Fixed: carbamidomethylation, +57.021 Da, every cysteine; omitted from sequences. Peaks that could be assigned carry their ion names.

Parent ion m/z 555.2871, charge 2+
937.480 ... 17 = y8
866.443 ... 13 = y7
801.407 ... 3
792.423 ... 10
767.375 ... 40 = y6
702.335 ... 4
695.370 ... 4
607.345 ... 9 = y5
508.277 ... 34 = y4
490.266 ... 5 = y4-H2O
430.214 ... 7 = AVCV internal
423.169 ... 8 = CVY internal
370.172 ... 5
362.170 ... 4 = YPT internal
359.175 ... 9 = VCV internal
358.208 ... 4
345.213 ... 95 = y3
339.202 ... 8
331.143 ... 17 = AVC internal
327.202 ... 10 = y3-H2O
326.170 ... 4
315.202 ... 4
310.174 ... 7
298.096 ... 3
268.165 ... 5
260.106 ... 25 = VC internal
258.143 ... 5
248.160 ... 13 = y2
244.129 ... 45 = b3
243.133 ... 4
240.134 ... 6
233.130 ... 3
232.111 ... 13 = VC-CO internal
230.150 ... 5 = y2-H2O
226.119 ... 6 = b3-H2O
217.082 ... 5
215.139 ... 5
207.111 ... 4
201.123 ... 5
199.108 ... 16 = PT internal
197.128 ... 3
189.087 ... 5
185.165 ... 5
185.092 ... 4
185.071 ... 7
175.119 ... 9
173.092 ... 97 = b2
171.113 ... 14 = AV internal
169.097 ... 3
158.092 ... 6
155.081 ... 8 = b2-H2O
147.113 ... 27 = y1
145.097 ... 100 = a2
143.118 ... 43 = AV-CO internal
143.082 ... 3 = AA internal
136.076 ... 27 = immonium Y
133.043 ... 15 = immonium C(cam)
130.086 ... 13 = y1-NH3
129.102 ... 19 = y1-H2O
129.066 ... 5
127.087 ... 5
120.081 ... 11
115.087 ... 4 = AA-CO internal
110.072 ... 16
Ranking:
1. TAAVCVYPTK (secure)
Modified residues: only the fixed ones; Calculated monoisotopic mass: 1108.5587 Da; Error: +0.9 ppm; Share of listed intensity explained: 81%; Backbone bonds with an ion: 8 of 9; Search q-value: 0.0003

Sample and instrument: Species listed for the study: Spodoptera frugiperda and Trichoplusia ni. The sample: strain: Sf21; material: cells; extract: tryptic peptides, high pH reversed-phase prefractionated; method: MaxQuant Andromeda peak list, HCD FTMS. The digest was prepared with trypsin. These are deconvoluted peaks, so an ion of higher charge, the precursor included, can appear at its 1+ m/z.